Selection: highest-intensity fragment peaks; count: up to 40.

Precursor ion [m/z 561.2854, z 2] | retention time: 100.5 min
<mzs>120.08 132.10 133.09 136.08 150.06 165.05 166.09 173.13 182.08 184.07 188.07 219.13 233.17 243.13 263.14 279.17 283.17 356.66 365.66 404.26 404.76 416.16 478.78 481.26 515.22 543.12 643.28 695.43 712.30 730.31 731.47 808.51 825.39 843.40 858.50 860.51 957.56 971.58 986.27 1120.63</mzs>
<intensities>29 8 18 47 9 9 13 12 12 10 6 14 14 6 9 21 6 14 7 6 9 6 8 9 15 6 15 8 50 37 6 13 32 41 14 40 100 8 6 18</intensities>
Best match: HYDVQSLLF
Match probability: 70%
Close rivals: HYDVQSILF (30%)
Precursor neutral mass: 1120.556 Da
Annotated peaks, taking the likeliest candidate:
120.08,Imm-F
136.08,Imm-Y
166.09,y(1)
279.17,y(2)
356.66,b(6)-18(2+)
365.66,b(6)(2+)
416.16,b(3)
515.22,b(4)
643.28,b(5)
712.30,b(6)-18
730.31,b(6)
825.39,b(7)-18
843.40,b(7)

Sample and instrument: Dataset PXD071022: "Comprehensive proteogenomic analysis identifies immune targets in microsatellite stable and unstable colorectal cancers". Sampled organism(s): Homo sapiens. Conditions of this sample: material: primary tumor tissue (rectum); clinical group: rectum adenocarcinoma; extract: HLA class I peptides (W6/32 immunoprecipitation). These peptides were analyzed without prior protease digestion. Mass spectrometer used: Orbitrap Ascend.